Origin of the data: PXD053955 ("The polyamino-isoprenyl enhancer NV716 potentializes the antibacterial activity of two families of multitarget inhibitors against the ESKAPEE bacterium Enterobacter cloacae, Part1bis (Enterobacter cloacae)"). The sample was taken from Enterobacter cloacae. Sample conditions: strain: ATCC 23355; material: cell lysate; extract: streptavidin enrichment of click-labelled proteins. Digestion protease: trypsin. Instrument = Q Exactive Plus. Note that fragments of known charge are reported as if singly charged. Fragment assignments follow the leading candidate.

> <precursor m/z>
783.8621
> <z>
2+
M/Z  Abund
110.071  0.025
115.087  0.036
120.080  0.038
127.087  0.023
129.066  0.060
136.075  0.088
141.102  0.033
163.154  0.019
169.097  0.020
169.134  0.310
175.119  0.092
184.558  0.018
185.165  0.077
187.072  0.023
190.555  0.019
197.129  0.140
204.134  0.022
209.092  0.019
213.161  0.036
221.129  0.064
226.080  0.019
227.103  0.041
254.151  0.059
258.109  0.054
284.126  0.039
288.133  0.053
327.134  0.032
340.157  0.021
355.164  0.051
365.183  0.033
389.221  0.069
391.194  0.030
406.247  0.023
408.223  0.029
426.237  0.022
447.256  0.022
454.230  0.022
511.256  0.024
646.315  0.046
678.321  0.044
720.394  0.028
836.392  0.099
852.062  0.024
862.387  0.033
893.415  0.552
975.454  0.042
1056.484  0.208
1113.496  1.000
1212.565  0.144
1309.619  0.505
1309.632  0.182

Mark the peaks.
175.119 y_1
391.194 y_3
678.321 y_5
836.392 y_7
893.415 y_8
1056.484 y_9
1113.496 y_10
1212.565 y_11
1309.619 y_12
129.066 b_2
258.109 b_3
355.164 b_4
454.230 b_5
511.256 b_6
646.315 y_12-H2O^2
426.237 a_5
169.134 internal-PV-CO
187.072 internal-GE
197.129 internal-PV
209.092 internal-EP-H2O
227.103 internal-EP
254.151 internal-PVG
284.126 internal-GEP
288.133 internal-TW
136.075 immonium Y

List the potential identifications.
AGEPVGYGGTWTSER
Confidence: 99%

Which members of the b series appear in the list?
b2, b3, b4, b5 and b6.

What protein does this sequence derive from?
Alanine racemase (alr, A0A330G654), residues 249 to 263.

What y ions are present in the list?
y1, y3, y5, y7, y8, y9, y10, y11 and y12.

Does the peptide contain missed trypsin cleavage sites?
No missed sites.